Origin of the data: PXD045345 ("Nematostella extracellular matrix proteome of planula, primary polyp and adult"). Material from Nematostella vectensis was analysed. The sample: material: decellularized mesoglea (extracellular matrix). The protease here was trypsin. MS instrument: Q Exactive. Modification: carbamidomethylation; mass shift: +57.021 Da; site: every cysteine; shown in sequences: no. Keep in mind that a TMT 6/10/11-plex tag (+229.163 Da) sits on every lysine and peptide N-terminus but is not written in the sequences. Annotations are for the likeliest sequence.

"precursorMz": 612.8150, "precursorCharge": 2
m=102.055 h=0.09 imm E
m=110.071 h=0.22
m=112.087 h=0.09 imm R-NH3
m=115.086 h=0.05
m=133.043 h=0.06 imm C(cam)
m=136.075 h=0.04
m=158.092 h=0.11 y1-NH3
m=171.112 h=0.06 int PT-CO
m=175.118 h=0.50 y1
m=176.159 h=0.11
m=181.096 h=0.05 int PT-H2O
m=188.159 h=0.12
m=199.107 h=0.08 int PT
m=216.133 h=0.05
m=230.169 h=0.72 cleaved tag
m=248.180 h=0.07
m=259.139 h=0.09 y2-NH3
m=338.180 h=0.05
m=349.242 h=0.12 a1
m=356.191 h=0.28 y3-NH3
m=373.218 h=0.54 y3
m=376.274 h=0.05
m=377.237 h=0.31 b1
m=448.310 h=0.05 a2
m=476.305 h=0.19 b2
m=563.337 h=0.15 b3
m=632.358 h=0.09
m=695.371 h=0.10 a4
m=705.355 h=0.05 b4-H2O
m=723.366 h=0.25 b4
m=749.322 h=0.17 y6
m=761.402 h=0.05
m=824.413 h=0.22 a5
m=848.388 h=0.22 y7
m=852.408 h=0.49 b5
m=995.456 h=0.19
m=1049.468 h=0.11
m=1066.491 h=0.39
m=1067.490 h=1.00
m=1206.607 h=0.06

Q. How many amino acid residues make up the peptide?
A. 8 residues.

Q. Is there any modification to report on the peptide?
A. Nope.

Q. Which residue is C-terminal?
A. It is arginine (R).

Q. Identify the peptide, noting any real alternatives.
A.
  FVSCEPTR	99%

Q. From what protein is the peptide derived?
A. Protein amnionless (NEMVEDRAFT_v1g224348, A7TA05), residues 66 to 73.

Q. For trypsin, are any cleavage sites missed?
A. Zero.

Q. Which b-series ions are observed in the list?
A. b1, b2, b3, b4 and b5.